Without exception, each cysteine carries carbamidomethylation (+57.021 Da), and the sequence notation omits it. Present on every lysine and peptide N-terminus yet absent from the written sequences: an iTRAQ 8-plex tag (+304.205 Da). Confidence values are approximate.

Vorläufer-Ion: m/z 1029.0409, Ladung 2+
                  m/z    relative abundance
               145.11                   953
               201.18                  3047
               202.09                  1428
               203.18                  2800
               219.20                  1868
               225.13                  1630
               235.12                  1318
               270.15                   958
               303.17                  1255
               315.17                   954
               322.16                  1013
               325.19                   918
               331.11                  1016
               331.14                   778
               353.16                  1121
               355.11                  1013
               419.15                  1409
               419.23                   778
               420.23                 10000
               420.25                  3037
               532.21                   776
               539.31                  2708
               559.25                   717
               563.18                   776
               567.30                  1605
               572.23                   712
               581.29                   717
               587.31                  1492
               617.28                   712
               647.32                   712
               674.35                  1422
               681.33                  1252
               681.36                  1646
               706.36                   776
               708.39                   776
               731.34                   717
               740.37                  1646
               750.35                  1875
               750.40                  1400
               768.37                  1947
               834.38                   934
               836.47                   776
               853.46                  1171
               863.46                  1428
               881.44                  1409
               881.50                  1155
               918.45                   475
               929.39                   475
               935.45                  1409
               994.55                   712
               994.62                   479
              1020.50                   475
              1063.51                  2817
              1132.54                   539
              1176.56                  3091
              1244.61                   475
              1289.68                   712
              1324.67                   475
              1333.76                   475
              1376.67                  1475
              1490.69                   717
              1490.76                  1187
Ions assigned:
303.17 y2
674.35 y6
834.38 y7
935.45 y8
1063.51 y9
1176.56 y10
1289.68 y11
1376.67 y12
1490.76 y13
420.23 b1
567.30 b2
768.37 b4
994.55 b6
863.46 b5-18
539.31 a2
1020.50 p-17^2
First choice: DFNSIIQTCSGNIQR
Posterior probability: 99%
Alternatives: none
Formula: C79[13C]7H141N26[15N]O29S
Calculated monoisotopic mass: 2056.0314 Da
Precursor error: +17.4 ppm
From protein: Syntaxin-12 (Stx12, G3V7P1)
Protein's organism: Rattus norvegicus
Neutral mass: 2056.067 Da
Stretches of unproven order: S10-I13, Q14-R15

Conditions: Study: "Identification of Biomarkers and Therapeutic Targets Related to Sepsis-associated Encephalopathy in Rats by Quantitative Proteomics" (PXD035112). Derived from Rattus norvegicus. Enzymatic digestion was performed using trypsin. Instrument | TripleTOF 5600.